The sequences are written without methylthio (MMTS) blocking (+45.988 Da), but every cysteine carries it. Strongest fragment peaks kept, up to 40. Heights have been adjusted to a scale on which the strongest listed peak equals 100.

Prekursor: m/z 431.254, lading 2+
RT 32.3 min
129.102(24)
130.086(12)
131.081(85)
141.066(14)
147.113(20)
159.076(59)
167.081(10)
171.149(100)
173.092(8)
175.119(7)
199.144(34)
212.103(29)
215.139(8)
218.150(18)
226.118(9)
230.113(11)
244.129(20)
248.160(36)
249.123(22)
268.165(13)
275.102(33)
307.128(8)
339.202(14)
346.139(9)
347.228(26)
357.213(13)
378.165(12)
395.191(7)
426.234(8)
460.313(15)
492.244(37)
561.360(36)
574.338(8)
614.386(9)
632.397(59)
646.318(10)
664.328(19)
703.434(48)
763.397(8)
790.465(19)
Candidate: ASAATLVTK (secure)
Molecular formula: C37H68N10O13
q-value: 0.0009
Organism: Marchantia polymorpha
Observed mass: 860.493 Da
Ion assignments: y1-H2O 129.102, y1-NH3 130.086, a2 131.081, b2-H2O 141.066, y1 147.113, b2 159.076, int. AT 173.092, b3-H2O 212.103, int. TL 215.139, int. AAT-H2O 226.118, b3 230.113, int. AAT 244.129, y2 248.160, y3 347.228, int. AATL 357.213, y4 460.313, y5 561.360, y6-H2O 614.386, y6 632.397, y7 703.434, y8 790.465

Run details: Biological source: Marchantia polymorpha. Enzymatic digestion was performed using trypsin. Instrument: Orbitrap Exploris 480 (fragmentation by HCD).